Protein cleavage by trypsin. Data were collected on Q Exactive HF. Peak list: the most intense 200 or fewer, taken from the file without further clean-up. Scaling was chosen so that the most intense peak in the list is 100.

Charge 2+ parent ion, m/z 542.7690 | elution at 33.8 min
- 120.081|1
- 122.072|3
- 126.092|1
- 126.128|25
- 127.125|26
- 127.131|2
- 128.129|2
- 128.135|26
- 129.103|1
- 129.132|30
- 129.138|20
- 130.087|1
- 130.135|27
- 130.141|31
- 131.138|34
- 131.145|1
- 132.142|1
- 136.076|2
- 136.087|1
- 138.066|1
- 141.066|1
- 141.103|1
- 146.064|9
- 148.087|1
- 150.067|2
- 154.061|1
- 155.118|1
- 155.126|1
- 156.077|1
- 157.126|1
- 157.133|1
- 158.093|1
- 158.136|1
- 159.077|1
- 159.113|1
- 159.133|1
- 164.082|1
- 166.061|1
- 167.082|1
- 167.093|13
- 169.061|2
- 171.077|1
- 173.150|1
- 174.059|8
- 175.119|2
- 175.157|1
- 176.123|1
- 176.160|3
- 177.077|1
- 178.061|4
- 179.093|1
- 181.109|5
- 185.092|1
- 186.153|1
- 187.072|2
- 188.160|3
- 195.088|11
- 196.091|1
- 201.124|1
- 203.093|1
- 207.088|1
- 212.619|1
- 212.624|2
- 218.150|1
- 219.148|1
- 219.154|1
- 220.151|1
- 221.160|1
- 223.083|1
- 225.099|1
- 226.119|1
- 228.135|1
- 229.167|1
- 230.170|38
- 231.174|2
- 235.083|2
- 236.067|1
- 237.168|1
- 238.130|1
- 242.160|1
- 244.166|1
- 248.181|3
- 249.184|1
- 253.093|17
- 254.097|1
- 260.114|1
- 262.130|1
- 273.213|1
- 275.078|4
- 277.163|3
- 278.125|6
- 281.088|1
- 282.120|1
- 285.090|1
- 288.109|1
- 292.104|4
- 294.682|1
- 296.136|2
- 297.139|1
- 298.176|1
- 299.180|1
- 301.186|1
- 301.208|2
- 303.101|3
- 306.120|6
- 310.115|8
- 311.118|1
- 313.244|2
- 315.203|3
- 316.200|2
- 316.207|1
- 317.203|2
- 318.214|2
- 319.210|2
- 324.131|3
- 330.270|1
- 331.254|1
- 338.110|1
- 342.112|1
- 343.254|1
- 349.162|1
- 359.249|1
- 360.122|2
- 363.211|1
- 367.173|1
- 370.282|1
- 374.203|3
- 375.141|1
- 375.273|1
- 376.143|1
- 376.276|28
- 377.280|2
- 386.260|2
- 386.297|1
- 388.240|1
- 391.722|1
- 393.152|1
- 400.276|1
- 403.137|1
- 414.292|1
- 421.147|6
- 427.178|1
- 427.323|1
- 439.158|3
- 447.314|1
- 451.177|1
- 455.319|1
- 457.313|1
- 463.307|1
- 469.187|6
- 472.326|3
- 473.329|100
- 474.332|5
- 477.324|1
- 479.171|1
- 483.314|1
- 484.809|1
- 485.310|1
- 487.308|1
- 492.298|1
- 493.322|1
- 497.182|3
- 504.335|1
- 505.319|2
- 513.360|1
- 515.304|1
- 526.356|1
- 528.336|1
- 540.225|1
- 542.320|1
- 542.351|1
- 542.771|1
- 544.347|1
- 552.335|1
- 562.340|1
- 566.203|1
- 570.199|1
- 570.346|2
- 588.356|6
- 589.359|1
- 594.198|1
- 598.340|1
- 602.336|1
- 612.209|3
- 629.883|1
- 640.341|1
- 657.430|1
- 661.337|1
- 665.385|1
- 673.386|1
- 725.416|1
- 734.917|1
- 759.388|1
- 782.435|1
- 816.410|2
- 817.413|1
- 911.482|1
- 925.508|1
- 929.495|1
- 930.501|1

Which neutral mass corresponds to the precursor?
Multiplying (m/z − 1.00728) by 2 gives a neutral mass of 1083.523 Da.

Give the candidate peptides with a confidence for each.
{"(ac)-MEGHDPK(tmt)": "confident, 99%"}

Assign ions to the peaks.
tag reporter (126.128); tag reporter (127.125); tag reporter (127.131); tag reporter (128.129); tag reporter (128.135); tag reporter (129.132); tag reporter (129.138); tag reporter (130.135); tag reporter (130.141); tag reporter (131.138); tag reporter (131.145); tag reporter M+1 (132.142); a1 (146.064); internal EG-CO (159.077); internal GH-CO (167.093); internal EG-H2O (169.061); b1 (174.059); internal EG (187.072); internal GH (195.088); internal GH M+1 (196.091); internal HD-CO (225.099); tag ion (230.170); tag ion M+1 (231.174); internal HD (253.093); internal HD M+1 (254.097); b2-H2O (285.090); b2 (303.101); internal EGH-H2O (306.120); internal GHD (310.115); internal GHD M+1 (311.118); internal EGH (324.131); b3-H2O (342.112); y1-NH3 (359.249); b3 (360.122); y4++ (363.211); y1 (376.276); y1 M+1 (377.280); y5++ (391.722); internal EGHD (439.158); y2-H2O (455.319); a4 (469.187); y2 (473.329); y2 M+1 (474.332); b4-H2O (479.171); b4 (497.182); parent++ (542.771); y3-H2O (570.346); y3 (588.356); y3 M+1 (589.359); b5-H2O (594.198); b5 (612.209); y4 (725.416); y5 (782.435); y6 (911.482)

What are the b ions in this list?
b1, b2, b3, b4 and b5.